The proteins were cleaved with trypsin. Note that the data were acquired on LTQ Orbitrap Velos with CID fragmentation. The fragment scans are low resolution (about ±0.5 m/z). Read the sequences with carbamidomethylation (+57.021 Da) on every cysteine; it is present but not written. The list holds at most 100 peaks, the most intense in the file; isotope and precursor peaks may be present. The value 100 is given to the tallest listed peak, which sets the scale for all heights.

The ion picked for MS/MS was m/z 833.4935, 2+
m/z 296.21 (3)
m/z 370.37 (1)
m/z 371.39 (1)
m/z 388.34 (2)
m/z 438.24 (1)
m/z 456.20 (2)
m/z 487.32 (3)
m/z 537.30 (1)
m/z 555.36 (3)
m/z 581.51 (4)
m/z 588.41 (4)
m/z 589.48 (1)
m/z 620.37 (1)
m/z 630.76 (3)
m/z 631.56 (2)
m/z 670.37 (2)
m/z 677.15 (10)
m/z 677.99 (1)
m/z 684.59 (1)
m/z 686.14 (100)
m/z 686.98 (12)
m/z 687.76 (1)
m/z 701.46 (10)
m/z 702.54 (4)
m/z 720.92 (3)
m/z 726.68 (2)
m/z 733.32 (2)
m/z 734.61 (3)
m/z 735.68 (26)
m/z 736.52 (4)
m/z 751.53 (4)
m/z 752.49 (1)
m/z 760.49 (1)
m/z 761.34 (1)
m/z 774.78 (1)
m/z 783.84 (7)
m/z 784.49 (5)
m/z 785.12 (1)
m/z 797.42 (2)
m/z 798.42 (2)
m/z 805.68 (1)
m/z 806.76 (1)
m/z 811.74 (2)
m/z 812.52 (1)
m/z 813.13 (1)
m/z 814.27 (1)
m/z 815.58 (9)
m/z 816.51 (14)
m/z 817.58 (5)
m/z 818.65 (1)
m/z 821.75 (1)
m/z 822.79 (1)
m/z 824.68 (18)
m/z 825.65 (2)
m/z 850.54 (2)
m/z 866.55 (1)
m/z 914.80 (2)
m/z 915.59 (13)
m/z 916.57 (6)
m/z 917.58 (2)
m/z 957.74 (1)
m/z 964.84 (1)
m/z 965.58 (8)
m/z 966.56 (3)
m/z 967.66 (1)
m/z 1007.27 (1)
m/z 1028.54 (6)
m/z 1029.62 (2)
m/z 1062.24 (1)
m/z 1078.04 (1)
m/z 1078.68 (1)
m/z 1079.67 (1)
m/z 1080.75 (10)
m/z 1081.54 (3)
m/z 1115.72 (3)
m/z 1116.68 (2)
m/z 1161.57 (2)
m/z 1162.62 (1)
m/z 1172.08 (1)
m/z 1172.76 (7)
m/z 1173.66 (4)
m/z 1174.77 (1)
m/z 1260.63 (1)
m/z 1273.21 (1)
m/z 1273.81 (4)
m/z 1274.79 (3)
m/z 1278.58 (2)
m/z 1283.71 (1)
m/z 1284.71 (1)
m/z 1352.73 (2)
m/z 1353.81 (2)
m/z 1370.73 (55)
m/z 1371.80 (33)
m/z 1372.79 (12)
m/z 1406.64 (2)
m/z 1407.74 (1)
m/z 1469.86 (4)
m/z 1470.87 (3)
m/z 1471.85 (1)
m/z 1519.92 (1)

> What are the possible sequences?
VPVPTGSIVDLTVQLK
Probability: 99%

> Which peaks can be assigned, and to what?
- y4+, 487.32
- y5+, 588.41
- y6+, 701.46
- y7+, 816.51
- y8+, 915.59
- y9+, 1028.54
- y10+, 1115.72
- y11+, 1172.76
- y12+, 1273.81
- y13+, 1370.73
- y13++, 686.14
- y14+, 1469.86
- y14++, 735.68
- b3+, 296.21
- b8+, 751.53
- b10+, 965.58
- y13-H2O+, 1352.73
- y13-H2O++, 677.15
- precursor-H2O++, 824.68
- y5+ 13C, 589.48
- y6+ 13C, 702.54
- b8+ 13C, 752.49
- y7+ 13C, 817.58
- y8+ 13C, 916.57
- b10+ 13C, 966.56
- y9+ 13C, 1029.62
- y10+ 13C, 1116.68
- y11+ 13C, 1173.66
- y12+ 13C, 1274.79
- y13+ 13C, 1371.80
- y14+ 13C, 1470.87

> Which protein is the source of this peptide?
Glyceraldehyde-3-phosphate dehydrogenase (gap, P46795), residues 235 to 250.

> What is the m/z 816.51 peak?
That peak, m/z 816.51, is y7+: the last 7 residues (DLTVQLK), charge 1+.

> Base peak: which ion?
The ion y13++ gives the peak at m/z 686.14; it corresponds to the last 13 residues (PTGSIVDLTVQLK), charge 2+.

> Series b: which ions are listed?
b3, b8 and b10.